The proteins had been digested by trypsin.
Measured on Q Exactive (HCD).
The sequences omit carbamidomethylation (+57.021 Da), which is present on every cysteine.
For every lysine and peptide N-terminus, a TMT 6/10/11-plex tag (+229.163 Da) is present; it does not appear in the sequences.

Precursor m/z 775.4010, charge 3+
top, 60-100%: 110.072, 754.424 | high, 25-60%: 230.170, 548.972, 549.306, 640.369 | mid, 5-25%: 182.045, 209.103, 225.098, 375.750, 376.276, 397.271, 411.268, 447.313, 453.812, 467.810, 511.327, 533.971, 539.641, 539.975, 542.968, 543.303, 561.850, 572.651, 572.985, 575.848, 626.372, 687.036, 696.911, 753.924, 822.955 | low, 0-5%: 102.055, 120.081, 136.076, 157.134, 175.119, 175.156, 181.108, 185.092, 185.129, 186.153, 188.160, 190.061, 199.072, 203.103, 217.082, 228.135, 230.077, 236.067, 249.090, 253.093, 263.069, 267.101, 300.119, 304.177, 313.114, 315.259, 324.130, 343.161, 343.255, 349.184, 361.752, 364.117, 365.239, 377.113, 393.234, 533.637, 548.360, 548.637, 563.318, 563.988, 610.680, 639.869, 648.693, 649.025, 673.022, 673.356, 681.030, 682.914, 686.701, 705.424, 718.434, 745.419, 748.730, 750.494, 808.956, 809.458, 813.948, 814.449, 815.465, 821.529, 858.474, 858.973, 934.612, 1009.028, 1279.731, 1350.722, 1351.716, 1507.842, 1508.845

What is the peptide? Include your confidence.
YKAISEELDHALNDM(ox)T, firm

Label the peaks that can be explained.
y1-H2O at 102.055 | imm(H) at 110.072 | imm(Y) at 136.076 | internal AI-CO at 157.134 | internal HA-CO at 181.108 | internal AI at 185.129 | internal SE-H2O at 199.072 | y2-CH4SO at 203.103 | internal HA at 209.103 | internal SE at 217.082 | internal DH-CO at 225.098 | internal LN at 228.135 | internal ND at 230.077 | cleaved tag at 230.170 | y2-H2O at 249.090 | internal DH at 253.093 | internal DM(ox) at 263.069 | y2 at 267.101 | internal DHA at 324.130 | internal LND at 343.161 | y3-H2O at 364.117 | a1 at 365.239 | b2 2+ at 375.750 | internal NDM(ox) at 377.113 | b1 at 393.234 | b3 2+ at 411.268 | b4 2+ at 467.810 | b5 2+ at 511.327 | b6 2+ at 575.848 | b7 2+ at 640.369 | b8 2+ at 696.911 | b9-H2O 2+ at 745.419 | b2 at 750.494 | b9 2+ at 754.424 | b10-H2O 2+ at 813.948 | b10-NH3 2+ at 814.449 | b3 at 821.529 | b10 2+ at 822.955 | b11 2+ at 858.474 | b11 2+ M+1 at 858.973 | b4 at 934.612 | b7 at 1279.731 | b9 at 1507.842 | b9 M+1 at 1508.845